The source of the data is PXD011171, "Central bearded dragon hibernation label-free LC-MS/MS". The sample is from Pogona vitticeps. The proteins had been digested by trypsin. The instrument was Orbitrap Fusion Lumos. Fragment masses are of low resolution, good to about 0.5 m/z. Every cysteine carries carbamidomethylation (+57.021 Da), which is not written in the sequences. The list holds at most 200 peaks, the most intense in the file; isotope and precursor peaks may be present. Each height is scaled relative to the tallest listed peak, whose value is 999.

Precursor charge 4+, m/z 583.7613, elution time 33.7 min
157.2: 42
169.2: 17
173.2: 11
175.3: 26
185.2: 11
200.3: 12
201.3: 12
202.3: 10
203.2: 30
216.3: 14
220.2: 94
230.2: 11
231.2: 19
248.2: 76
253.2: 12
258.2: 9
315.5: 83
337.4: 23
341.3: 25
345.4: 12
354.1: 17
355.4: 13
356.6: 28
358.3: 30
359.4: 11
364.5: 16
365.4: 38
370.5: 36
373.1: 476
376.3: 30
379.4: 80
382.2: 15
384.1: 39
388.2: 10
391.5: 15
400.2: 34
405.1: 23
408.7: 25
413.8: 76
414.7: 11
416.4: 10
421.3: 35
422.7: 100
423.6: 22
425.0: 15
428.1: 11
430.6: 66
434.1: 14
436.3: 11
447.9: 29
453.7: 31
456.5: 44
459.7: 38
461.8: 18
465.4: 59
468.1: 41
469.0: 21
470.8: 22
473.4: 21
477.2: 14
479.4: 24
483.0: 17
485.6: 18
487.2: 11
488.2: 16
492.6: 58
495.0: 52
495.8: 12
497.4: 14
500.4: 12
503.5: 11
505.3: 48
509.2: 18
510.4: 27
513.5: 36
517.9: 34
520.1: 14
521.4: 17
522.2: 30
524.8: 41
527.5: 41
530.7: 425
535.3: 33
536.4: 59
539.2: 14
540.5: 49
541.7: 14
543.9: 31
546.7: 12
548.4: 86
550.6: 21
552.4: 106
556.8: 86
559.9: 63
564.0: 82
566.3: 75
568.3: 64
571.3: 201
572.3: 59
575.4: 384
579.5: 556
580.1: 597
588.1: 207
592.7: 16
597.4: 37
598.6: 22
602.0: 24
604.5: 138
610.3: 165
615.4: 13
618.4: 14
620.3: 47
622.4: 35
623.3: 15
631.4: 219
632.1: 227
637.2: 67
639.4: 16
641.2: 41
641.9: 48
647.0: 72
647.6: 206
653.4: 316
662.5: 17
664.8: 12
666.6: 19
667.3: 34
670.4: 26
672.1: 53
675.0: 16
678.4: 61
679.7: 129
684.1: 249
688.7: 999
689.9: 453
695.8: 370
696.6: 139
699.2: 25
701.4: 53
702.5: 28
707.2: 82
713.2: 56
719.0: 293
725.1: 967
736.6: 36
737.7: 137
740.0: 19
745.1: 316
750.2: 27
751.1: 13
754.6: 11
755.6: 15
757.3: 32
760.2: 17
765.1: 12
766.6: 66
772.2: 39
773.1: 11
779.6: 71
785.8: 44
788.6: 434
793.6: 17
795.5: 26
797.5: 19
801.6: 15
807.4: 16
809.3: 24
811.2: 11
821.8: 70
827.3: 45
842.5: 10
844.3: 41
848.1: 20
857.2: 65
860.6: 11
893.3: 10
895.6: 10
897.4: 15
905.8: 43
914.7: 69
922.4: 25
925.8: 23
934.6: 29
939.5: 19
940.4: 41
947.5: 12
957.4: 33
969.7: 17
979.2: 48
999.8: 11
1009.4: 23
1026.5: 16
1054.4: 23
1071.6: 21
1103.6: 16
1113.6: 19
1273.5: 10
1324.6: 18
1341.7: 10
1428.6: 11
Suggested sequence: CSQEDHSLNSDAEDDRKIGR, probability 0.99
Precursor error: +0.7 ppm; Matched intensity: 45%; Cleavages seen: 16 of 19; Protein match: LIM and cysteine-rich domains protein 1 isoform X1 (LMCD1, A0A6J0TF00); Residues: 47-66; Order not fixed by the main ion series: A12-E13, K17-G19
Peak annotations: y1 = 175.3, a2 = 220.2, b2 = 248.2, y5(2+) = 315.5, y6(2+) = 373.1, b7(2+) = 422.7, y4 = 473.4, y9(2+) = 530.7, b10(2+) = 580.1, y10(2+) = 588.1, y16(3+) = 610.3, b5 = 620.3, y11(2+) = 631.4, y17(3+) = 653.4, y12-H2O(2+) or y12-NH3(2+) = 679.7, y12(2+) = 688.7, y18(3+) = 695.8, y19(3+) = 725.1, b13(2+) = 737.7, y13(2+) = 745.1, b6 = 757.3, y14(2+) = 788.6, b7 = 844.3, b8 = 957.4, b9 = 1071.6